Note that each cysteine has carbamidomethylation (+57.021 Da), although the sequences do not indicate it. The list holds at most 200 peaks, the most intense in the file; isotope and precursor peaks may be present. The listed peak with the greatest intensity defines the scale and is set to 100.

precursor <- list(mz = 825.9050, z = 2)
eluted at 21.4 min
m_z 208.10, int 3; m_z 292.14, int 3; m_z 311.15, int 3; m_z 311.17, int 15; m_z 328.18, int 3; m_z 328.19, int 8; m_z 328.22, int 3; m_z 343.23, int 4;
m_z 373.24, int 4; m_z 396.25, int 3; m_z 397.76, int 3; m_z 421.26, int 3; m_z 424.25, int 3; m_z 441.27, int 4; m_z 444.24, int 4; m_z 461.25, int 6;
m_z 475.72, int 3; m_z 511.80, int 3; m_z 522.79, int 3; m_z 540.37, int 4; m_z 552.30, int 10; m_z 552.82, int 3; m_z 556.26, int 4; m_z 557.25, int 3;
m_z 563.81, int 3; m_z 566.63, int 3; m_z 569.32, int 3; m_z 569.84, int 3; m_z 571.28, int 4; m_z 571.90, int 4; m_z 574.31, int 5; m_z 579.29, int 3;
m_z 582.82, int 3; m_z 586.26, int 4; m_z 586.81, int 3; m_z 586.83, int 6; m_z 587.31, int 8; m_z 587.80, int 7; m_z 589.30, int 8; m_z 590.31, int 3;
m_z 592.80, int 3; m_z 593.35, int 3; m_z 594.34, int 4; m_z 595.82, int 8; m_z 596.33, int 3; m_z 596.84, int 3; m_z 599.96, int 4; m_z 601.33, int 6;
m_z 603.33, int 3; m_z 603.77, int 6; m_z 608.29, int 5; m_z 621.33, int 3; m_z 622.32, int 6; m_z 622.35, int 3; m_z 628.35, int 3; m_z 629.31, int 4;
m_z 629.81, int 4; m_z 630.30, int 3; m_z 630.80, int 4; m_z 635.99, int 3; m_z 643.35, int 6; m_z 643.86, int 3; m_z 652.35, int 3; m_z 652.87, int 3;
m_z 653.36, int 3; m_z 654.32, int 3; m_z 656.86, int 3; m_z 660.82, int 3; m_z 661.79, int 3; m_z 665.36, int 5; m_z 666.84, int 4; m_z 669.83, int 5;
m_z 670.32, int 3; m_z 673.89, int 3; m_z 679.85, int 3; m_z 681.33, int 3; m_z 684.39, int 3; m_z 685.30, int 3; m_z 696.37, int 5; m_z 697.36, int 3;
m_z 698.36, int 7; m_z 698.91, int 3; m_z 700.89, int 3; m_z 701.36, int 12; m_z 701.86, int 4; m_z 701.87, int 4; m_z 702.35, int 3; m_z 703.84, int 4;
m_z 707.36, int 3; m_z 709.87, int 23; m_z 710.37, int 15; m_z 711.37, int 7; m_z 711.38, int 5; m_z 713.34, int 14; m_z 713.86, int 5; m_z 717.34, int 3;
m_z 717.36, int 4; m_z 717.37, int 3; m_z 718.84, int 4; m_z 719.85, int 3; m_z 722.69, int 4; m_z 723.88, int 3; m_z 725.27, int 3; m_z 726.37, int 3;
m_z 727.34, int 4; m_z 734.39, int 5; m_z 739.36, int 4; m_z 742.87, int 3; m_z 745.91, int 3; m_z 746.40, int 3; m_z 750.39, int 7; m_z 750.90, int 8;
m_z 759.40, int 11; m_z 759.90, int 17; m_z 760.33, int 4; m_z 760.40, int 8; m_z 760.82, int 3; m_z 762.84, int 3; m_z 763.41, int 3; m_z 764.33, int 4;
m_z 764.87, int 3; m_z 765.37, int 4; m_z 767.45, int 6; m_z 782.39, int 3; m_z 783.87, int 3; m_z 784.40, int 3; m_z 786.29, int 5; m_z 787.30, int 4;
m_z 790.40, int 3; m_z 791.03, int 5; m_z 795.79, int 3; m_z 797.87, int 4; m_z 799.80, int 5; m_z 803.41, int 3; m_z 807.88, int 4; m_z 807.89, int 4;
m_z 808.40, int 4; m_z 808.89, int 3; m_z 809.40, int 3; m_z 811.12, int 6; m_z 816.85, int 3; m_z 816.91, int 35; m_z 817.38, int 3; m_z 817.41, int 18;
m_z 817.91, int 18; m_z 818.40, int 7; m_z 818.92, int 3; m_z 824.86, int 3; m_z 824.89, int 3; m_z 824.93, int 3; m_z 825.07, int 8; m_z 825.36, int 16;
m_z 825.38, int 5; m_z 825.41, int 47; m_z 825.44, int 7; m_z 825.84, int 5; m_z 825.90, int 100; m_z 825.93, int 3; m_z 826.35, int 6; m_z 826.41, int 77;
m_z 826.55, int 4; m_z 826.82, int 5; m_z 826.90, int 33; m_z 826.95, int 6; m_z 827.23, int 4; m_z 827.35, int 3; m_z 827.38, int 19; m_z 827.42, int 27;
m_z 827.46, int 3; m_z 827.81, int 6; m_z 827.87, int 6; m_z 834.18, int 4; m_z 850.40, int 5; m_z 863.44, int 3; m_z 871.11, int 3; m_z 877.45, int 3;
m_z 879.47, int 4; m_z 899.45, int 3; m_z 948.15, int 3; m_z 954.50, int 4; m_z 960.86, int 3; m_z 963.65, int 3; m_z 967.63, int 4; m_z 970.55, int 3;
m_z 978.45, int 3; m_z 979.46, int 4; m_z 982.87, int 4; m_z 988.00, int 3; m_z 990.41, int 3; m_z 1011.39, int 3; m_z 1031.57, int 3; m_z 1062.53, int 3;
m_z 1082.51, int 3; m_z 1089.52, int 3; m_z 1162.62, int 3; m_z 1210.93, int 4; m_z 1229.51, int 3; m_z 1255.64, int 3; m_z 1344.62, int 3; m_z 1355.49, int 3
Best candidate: QAQIQEQHVQIDVD
Probability: 99%
Modified residues: none
Chemical formula: C69H111N21O26
Theoretical neutral mass: 1649.8009 Da
Bonds covered: 8 of 13
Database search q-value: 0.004
Protein match: Vimentin (VIM, P08670)
Residues: 246-259
Species: Homo sapiens
Measured neutral mass: 1649.795 Da
Termini: one end was not made by the enzyme
Ions assigned: {"311.17": "b3-NH3", "328.19": "b3", "424.25": "b4-NH3", "441.27": "b4", "461.25": "y4", "552.30": "b5-NH3", "569.32": "b5", "571.28": "y5-H2O", "589.30": "y5", "590.31": "y5 M+1", "681.33": "b6-NH3", "698.36": "b6", "709.87": "b12²⁺", "717.34": "y12-H2O²⁺", "759.40": "b13²⁺", "816.91": "precursor-H2O²⁺", "1062.53": "b9", "1082.51": "y9"}

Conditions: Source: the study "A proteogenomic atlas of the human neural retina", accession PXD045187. Taxon: Homo sapiens. Sample details: material: neural retina; clinical group: healthy (no visual impairment). Proteins were proteolysed with chymotrypsin. Instrument of acquisition: timsTOF Pro 2. Low-resolution MS/MS; allow 0.5 m/z on fragment masses.